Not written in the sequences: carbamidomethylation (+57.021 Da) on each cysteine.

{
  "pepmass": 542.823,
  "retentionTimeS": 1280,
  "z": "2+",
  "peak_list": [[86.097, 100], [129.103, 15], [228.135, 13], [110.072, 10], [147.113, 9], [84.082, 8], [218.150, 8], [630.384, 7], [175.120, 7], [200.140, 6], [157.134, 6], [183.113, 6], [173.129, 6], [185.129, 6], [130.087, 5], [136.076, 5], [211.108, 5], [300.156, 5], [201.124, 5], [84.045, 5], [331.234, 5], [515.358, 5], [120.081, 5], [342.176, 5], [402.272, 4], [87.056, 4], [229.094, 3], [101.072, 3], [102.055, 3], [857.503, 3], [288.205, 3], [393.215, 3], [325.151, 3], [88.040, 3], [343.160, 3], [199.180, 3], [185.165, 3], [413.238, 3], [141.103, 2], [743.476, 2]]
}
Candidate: INNIDLALAK
Certainty: 0.99
PTMs: none; Matched intensity: 78%; Protein match: Putative Outer membrane efflux protein (NITMOv2_4293, A0A0K2GI97); Location: 317-326
What each peak is:
84.082: K-NH3 immonium
86.097: L/I immonium
87.056: N immonium
88.040: D immonium
129.103: y1-H2O
130.087: y1-NH3
147.113: y1
157.134: internal LA-CO
185.129: internal LA
200.140: a2
201.124: y2-NH3
211.108: b2-NH3
218.150: y2
228.135: b2
229.094: internal NN
300.156: internal DLA
325.151: b3-NH3
331.234: y3
342.176: b3
343.160: internal NID
402.272: y4
413.238: internal IDLA
515.358: y5
630.384: y6
857.503: y8

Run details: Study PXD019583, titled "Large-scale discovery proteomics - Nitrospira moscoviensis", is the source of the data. Biological source: Nitrospira moscoviensis. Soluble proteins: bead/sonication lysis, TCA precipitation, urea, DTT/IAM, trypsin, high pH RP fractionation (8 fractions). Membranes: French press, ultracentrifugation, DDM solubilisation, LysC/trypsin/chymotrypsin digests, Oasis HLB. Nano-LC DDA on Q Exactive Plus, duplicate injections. Sample conditions: strain: M-1; genome: NZ_CP011801.1; material: cells; medium: NOB mineral salts medium with nitrite; setting: membrane bioreactor, steady state; extract: membrane protein fraction (DDM solubilised). Digestion protease: trypsin.